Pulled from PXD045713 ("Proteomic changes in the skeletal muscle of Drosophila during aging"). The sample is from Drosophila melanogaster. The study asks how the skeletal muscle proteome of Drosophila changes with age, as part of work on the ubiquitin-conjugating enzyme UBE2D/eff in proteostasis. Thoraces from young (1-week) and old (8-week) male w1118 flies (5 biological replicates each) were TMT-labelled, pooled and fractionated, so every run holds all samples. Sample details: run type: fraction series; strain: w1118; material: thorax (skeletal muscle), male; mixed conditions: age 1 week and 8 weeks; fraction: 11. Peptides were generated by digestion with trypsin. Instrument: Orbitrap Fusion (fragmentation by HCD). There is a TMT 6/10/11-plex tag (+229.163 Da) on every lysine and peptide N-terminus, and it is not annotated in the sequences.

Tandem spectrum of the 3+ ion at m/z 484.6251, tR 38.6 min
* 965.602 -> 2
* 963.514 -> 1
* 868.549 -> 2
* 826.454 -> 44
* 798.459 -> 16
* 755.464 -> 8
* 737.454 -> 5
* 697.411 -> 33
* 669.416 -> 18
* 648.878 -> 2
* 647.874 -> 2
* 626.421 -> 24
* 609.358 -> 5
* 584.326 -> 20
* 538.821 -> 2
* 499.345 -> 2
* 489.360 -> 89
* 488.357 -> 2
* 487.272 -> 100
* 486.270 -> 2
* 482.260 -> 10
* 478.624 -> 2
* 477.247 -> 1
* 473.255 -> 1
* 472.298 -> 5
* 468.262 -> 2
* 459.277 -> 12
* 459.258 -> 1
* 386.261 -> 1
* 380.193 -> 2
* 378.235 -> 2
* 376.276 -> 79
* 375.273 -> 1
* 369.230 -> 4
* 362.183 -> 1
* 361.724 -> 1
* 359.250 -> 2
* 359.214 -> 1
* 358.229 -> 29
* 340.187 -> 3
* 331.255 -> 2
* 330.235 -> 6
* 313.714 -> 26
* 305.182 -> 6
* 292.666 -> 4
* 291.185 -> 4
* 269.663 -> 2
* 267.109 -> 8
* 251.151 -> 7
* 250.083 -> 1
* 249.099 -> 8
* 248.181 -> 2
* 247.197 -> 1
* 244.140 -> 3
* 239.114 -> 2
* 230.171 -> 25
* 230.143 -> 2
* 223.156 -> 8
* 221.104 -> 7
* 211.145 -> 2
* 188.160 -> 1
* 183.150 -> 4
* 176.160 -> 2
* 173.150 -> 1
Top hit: QEPLEHLK
Estimated probability: 0.99
Modifications: only the fixed ones; Formula: C60[13C]8H112N14[15N]2O18; Matched intensity: 90%; Protein: GEO05126p1 (Dmel\CG6329, Q7K188); Taxon: Drosophila melanogaster; Observed mass: 1450.853 Da; Residues the ladder does not order: none
Matched peaks:
* 376.276 = y1
* 489.360 = y2
* 626.421 = y3
* 313.714 = y3²⁺
* 755.464 = y4
* 378.235 = y4²⁺
* 868.549 = y5
* 965.602 = y6
* 358.229 = b1
* 487.272 = b2
* 584.326 = b3
* 697.411 = b4
* 826.454 = b5
* 963.514 = b6
* 482.260 = b6²⁺
* 359.250 = y1-NH3
* 737.454 = y4-H2O
* 369.230 = y4-H2O²⁺
* 538.821 = y7-H2O²⁺
* 473.255 = b6-H2O²⁺
* 330.235 = a1
* 459.277 = a2
* 669.416 = a4
* 798.459 = a5
* 478.624 = precursor-H2O³⁺
* 183.150 = internal-PL-CO
* 211.145 = internal-PL
* 223.156 = internal-HL-CO
* 239.114 = internal-EH-CO
* 249.099 = internal-EH-H2O
* 251.151 = internal-HL
* 267.109 = internal-EH
* 340.187 = internal-EPL
* 362.183 = internal-LEH-H2O
* 380.193 = internal-LEH
* 477.247 = internal-PLEH
* 230.171 = cleaved tag